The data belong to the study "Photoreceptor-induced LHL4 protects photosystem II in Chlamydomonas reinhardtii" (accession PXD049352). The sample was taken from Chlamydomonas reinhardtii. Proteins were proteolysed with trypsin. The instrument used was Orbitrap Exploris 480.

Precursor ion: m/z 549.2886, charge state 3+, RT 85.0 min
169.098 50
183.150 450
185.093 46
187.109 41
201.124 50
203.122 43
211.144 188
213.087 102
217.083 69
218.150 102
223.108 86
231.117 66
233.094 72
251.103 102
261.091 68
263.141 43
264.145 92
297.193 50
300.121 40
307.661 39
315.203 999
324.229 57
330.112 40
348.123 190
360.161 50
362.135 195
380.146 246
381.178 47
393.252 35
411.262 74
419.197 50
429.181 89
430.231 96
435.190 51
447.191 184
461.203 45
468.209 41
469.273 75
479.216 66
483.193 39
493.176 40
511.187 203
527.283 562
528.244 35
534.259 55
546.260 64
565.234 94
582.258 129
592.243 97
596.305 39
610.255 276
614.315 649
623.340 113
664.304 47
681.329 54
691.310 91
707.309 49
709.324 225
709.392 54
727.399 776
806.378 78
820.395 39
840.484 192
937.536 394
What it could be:
  YSEMVVPILSPDPAK (confident)
Modified residues: none; Chemical formula: C75H120N16O23S; Share of listed intensity explained: 90%; Backbone bonds with an ion: 12 of 14; Protein's organism: Chlamydomonas reinhardtii
Annotation: 169.098 -> internal PA; 183.150 -> internal PI-CO; 185.093 -> internal SP; 201.124 -> y2-NH3; 203.122 -> internal MV-CO; 211.144 -> internal PI; 213.087 -> internal PD; 217.083 -> internal SE; 218.150 -> y2; 223.108 -> a2; 231.117 -> internal MV; 233.094 -> b2-H2O; 251.103 -> b2; 261.091 -> internal EM; 264.145 -> y5++; 297.193 -> y3-H2O; 300.121 -> internal SPD; 307.661 -> y6++; 315.203 -> y3; 324.229 -> internal PIL; 330.112 -> internal SEM-H2O; 348.123 -> internal SEM; 360.161 -> internal EMV; 362.135 -> b3-H2O; 380.146 -> b3; 381.178 -> internal PDPA; 411.262 -> internal PILS; 430.231 -> y4; 447.191 -> internal SEMV; 469.273 -> y9++; 483.193 -> a4; 493.176 -> b4-H2O; 511.187 -> b4; 527.283 -> y5; 582.258 -> a5; 592.243 -> b5-H2O; 596.305 -> y6-H2O; 610.255 -> b5; 614.315 -> y6; 623.340 -> internal PILSPD; 681.329 -> a6; 691.310 -> b6-H2O; 709.324 -> b6; 709.392 -> y7-H2O; 727.399 -> y7; 806.378 -> b7; 840.484 -> y8; 937.536 -> y9